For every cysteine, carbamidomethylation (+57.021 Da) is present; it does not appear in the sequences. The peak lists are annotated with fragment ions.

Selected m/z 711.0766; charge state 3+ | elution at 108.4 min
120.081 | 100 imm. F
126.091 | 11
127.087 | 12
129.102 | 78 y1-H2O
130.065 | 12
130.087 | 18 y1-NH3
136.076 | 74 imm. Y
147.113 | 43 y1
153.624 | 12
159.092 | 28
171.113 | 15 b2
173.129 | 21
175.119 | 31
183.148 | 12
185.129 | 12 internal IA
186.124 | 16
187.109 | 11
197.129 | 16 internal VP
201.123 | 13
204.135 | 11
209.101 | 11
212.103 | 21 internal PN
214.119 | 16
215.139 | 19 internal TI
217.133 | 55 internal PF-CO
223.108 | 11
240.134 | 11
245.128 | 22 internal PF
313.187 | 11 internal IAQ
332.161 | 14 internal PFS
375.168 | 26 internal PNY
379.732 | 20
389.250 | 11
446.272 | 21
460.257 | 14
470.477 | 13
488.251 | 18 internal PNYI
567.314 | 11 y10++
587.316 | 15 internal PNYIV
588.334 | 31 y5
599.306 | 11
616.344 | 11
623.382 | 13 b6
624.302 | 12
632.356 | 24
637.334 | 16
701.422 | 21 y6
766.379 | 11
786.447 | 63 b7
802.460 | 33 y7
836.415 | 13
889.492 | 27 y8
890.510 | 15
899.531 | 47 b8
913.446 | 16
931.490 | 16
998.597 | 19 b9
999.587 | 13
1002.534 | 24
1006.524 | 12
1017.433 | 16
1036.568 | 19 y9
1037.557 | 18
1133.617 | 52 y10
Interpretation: IGLKPNYIVPFSTIAQLEK
Match confidence: 0.99
Modifications: none
Monoisotopic mass: 2130.2089 Da
Mass error: -0.4 ppm
Cleavages seen: 11 of 18
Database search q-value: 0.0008
Neutral mass: 2130.208 Da

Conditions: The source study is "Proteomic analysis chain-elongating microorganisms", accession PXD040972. Recorded for this sample: organism: Clostridium kluyveri-dominated enrichment culture; material: cell pellet; medium: mineral medium. Proteins were proteolysed with trypsin. Acquisition: HCD on Q Exactive.